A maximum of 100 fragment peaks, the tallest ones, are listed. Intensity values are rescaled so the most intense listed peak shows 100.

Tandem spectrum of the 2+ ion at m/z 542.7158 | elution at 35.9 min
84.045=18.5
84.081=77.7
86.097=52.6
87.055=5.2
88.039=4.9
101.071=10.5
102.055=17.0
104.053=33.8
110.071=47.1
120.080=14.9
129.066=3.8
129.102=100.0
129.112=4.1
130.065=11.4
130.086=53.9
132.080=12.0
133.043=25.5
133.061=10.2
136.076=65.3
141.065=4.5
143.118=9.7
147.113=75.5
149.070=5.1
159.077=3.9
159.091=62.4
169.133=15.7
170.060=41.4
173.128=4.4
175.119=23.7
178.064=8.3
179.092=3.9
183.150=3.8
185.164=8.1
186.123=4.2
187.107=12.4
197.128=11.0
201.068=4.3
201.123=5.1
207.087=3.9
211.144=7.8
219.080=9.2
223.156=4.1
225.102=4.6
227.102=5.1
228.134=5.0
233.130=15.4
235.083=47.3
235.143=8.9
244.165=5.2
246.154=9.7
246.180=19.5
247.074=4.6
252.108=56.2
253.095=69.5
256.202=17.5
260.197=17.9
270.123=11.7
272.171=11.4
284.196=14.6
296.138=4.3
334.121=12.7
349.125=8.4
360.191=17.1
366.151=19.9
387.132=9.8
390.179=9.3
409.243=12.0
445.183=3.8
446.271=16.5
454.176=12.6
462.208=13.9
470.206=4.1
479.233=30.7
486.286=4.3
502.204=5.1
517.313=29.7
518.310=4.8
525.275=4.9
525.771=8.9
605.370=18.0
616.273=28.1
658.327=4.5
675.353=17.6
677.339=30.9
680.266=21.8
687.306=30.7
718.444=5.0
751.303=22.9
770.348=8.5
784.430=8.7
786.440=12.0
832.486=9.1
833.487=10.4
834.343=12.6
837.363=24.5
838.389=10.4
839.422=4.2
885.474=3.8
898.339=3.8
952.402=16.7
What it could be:
  WM[Oxidation]APEC[Carbamidomethyl]M[Oxidation]K 99%
Modified residues: oxidation on M2, carbamidomethylation on C6 and oxidation on M7 | Elemental formula: C45H69N11O14S3 | Mass error: -1.6 ppm | Backbone bonds with an ion: 6 of 7 | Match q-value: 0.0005 | Order not shown by the fragments: C6-M7
Interpreted peaks: 129.102 = y1-H2O | 84.081 = K-NH3 immonium | 147.113 = y1 | 159.091 = W immonium | 130.086 = y1-NH3 | 104.053 = M immonium | 687.306 = y6-CH4SO | 616.273 = y5-CH4SO | 133.043 = C(cam) immonium | 751.303 = y6 | 680.266 = y5 | 84.045 = E-H2O immonium | 102.055 = E immonium | 334.121 = b2 | 454.176 = y3 | 834.343 = y7-CH4SO | 270.123 = b2-CH4SO | 390.179 = y3-CH4SO | 502.204 = b4 | 898.339 = y7
Likely also present: NHNLPVYVK (2+, m/z 542.30): 246.180 = y2 | 252.108 = b2 | 366.151 = b3 | 409.243 = y3 | 479.233 = b4 | 675.353 = b6 | 718.444 = y6 | 832.486 = y7

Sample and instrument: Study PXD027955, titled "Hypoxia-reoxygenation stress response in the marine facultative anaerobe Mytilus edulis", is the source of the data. The sample was obtained from Mytilus edulis. Recorded for this sample: material: digestive gland mitochondria; extract: phosphoprotein enrichment; treatment: hypoxia-reoxygenation (10 min anoxia, 15 min reoxygenation). Enzymatic digestion was performed using trypsin. The instrument in this experiment was Q Exactive.